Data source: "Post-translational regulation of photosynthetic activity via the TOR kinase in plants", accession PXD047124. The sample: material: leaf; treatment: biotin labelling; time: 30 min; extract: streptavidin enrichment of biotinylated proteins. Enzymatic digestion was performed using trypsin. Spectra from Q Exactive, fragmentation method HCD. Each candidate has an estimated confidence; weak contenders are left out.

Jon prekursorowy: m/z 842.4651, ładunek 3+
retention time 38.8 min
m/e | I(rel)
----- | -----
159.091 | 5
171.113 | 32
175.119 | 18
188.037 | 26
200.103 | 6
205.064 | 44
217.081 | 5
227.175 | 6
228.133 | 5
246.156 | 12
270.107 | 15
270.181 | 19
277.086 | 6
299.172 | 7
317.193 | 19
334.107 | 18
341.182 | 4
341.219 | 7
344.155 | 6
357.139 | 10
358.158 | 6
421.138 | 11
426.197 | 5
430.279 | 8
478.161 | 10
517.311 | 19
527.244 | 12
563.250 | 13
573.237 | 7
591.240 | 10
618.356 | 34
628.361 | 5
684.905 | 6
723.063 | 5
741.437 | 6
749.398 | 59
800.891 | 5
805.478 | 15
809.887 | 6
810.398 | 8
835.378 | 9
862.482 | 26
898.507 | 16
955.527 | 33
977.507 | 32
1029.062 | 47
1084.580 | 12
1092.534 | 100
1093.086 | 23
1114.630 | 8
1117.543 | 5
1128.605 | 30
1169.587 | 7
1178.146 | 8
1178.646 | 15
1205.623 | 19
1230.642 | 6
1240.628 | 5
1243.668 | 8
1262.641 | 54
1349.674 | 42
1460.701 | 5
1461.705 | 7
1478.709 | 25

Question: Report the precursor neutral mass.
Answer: It comes to 2524.373 Da, via (m/z − 1.00728) × 3.

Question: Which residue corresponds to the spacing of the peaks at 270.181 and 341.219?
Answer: Between the peaks lies a gap of 71.038, matching alanine (A), for which the residue mass is 71.037.

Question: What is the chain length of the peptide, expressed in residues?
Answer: Residues: 23.

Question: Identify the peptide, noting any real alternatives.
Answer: AVVAQFNADQLLTERPQVSALVR
ID confidence: secure
Could also be: none found

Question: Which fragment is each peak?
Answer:
175.119 → y1
628.361 → y11++
684.905 → y12++
741.437 → y13++
805.478 → y14++
898.507 → y16++
955.527 → y17++
1029.062 → y18++
1093.086 → y19++
1128.605 → y20++
1178.146 → y21++
171.113 → b2
270.181 → b3
341.219 → b4
1084.580 → y19-NH3++
299.172 → internal VAQ
1178.646 → y21++ M+1
Looks chimeric with: GM(ox)ESGIDDIMTSLAAR, 2+, precursor 841.89. Ions: b2 205.064, y2 246.156, y3 317.193, b3 334.107, b4 421.138, y4 430.279, b5 478.161, y5 517.311, y6 618.356, y7 749.398, y8 862.482, y9 977.507, y10 1092.534, y11 1205.623, y12 1262.641, y13 1349.674, y14 1478.709